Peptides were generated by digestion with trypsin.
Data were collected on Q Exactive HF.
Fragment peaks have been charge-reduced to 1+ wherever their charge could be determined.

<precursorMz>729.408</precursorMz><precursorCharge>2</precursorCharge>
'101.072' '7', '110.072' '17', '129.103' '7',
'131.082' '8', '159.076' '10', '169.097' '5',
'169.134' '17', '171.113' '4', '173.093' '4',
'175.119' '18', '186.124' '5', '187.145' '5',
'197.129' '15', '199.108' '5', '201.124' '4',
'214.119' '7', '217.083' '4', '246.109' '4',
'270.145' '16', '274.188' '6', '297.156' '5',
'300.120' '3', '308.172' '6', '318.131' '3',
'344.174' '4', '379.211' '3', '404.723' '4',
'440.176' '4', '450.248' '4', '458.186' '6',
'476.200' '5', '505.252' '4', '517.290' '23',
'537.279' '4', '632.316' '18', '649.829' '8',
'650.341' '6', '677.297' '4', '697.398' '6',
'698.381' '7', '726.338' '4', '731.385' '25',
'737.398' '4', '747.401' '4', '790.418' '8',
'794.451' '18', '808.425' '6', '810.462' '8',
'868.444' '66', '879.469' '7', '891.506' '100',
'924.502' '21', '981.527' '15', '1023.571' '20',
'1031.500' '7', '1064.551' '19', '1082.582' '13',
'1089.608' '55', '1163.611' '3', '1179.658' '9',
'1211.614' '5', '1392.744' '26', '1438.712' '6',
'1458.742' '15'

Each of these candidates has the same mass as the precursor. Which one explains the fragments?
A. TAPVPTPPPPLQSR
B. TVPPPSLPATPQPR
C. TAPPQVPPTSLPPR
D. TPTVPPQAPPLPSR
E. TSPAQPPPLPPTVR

The answer is A, TAPVPTPPPPLQSR.

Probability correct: 99%
Annotation: y1 +R 175.119 | y6 697.398 | y7 +P 794.451 | y8 +P 891.506 | y10 +PT 1089.608 | b2 +TA 173.093 | b3 +P 270.145 | imm Q 101.072